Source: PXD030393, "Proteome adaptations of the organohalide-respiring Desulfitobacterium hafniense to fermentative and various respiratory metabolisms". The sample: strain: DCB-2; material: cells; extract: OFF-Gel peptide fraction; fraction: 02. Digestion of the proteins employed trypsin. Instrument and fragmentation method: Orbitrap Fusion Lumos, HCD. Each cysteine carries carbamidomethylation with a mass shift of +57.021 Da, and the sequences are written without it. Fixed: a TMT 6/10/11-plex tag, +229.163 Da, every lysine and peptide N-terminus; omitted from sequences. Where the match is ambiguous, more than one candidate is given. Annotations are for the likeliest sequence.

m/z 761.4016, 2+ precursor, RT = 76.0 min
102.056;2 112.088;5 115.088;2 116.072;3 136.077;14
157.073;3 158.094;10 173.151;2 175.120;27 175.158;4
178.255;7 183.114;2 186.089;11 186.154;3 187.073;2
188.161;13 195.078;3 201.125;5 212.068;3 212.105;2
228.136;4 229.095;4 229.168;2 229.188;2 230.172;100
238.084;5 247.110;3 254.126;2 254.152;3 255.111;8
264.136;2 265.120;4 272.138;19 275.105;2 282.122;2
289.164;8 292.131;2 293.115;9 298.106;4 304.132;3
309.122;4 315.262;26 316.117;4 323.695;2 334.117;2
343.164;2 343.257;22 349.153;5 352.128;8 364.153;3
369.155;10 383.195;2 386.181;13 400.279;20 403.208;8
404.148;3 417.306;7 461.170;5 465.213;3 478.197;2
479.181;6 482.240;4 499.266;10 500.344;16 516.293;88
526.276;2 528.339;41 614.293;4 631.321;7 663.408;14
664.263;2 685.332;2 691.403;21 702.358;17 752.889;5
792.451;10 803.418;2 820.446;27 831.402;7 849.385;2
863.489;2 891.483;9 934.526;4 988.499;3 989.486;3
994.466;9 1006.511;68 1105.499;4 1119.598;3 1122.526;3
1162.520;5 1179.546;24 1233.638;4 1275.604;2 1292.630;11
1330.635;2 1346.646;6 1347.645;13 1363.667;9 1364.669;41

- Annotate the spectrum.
  175.120 = y_1, 289.164 = y_2, 403.208 = y_3, 516.293 = y_4, 631.321 = y_5, 702.358 = y_6, 831.402 = y_7, 994.466 = y_8, 1122.526 = y_9, 1179.546 = y_10, 343.257 = b_1, 400.279 = b_2, 528.339 = b_3, 691.403 = b_4, 820.446 = b_5, 891.483 = b_6, 1006.511 = b_7, 1119.598 = b_8, 1233.638 = b_9, 158.094 = y_1-NH3, 272.138 = y_2-NH3, 386.181 = y_3-NH3, 499.266 = y_4-NH3, 614.293 = y_5-NH3, 685.332 = y_6-NH3, 1105.499 = y_9-NH3, 1162.520 = y_10-NH3, 803.418 = b_5-NH3, 988.499 = b_7-H2O, 989.486 = b_7-NH3, 315.262 = a_1, 500.344 = a_3, 663.408 = a_4, 792.451 = a_5, 863.489 = a_6, 752.889 = parent-NH3(2+), 186.089 = int(GQ), 187.073 = int(AD), 228.136 = int(LN), 229.095 = int(NN), 264.136 = int(QY-CO), 265.120 = int(YE-CO), 275.105 = int(YE-H2O), 292.131 = int(QY), 293.115 = int(YE), 298.106 = int(EAD-H2O), 316.117 = int(EAD), 343.164 = int(DLN), 349.153 = int(GQY), 364.153 = int(YEA), 478.197 = int(GQYE), 479.181 = int(YEAD), 102.056 = Imm-E, 112.088 = Imm-R-NH3, 136.077 = Imm-Y, 230.172 = tag ion

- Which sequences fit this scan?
  * LGQYEADLNNR: high

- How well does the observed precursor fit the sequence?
  The computed m/z is 761.3966; the error is therefore +6.6 ppm.

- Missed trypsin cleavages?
  There are none.

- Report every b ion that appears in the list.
  b1, b2, b3, b4, b5, b6, b7, b8 and b9.